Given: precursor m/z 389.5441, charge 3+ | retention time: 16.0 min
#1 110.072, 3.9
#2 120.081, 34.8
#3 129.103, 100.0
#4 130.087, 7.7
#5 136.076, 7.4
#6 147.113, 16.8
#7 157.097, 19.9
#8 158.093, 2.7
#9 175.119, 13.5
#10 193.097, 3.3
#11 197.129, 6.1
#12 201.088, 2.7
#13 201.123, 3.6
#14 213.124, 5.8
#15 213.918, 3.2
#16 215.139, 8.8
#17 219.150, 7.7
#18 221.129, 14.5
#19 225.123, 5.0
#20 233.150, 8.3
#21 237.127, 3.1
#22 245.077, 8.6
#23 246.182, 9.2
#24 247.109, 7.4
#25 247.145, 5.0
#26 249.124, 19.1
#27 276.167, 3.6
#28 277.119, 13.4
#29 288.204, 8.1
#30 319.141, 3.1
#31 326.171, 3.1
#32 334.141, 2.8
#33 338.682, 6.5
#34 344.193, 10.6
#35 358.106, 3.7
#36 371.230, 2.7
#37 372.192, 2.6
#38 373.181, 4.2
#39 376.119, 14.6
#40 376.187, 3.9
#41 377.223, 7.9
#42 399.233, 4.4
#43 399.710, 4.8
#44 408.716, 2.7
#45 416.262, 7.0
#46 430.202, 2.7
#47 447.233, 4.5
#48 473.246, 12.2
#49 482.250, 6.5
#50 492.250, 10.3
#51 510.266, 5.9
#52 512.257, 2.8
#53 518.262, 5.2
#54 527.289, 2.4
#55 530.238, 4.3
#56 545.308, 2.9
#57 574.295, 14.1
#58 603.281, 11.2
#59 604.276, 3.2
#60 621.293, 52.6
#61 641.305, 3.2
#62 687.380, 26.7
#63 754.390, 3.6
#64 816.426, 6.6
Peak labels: y1 +R (175.119); y4 +HAE (512.257); y5 +E (641.305); y6 +L (754.390); y1-17 (158.093); y9-18^2+ (518.262); immonium H (110.072)
Hits:
1) IAEVLEHAER (90%)
Mods: none | Molecular formula: C50H83N15O17 | Matched intensity: 6% | Bond coverage: 4 of 9 | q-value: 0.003 | Source protein: Sorting nexin-15 (snx15, A9JT54) | Position in protein: 376-385 | Species: Danio rerio | Residues the ladder does not order: I1-V4, H7-E9

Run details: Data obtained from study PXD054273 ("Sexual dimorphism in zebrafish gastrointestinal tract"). Sample species: Danio rerio. Sample conditions: material: gastrointestinal tract. Protein cleavage by trypsin. Instrument: Q Exactive HF (fragmentation by HCD).